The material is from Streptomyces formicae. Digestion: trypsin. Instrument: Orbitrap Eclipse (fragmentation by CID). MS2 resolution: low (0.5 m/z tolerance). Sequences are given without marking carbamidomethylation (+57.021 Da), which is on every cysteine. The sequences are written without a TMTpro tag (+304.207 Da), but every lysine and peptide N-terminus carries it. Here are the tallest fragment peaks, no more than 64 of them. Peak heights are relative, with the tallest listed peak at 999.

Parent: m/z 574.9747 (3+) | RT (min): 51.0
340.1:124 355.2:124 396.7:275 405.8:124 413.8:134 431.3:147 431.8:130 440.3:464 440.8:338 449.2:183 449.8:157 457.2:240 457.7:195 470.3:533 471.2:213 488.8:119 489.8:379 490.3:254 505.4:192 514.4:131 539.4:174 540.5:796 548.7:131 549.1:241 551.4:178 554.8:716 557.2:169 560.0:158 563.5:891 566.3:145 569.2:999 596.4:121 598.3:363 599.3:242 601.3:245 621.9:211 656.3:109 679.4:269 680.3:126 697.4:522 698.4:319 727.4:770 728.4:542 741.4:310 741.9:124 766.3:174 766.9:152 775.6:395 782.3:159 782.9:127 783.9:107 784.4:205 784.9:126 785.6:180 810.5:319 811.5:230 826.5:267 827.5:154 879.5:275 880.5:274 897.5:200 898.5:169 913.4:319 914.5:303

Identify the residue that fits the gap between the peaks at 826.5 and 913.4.
The interval measures 86.9 and matches serine (S), residue mass 87.0.

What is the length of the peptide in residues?
It has 13 residues.

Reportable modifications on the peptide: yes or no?
Modifications to report: none.

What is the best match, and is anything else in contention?
- AYGTLSVEQGTHR | very high

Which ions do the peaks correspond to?
y7^2+ 413.8, b6-18^2+ 440.3, b6^2+ 449.2, y8^2+ 457.2, y4 470.3, y4 iso1 471.2, b2 539.4, b8^2+ 563.5, parent-18^3+ 569.2, b3 596.4, y5 598.3, b4-18 679.4, b4-18 iso1 680.3, b4 697.4, y6 727.4, b5 810.5, y7 826.5, y7 iso1 827.5, b6-18 879.5, b6 897.5, y8 913.4

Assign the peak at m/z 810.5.
The peak at m/z 810.5 is b5: the first 5 residues (AYGTL), charge 1+.

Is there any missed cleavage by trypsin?
Zero missed sites.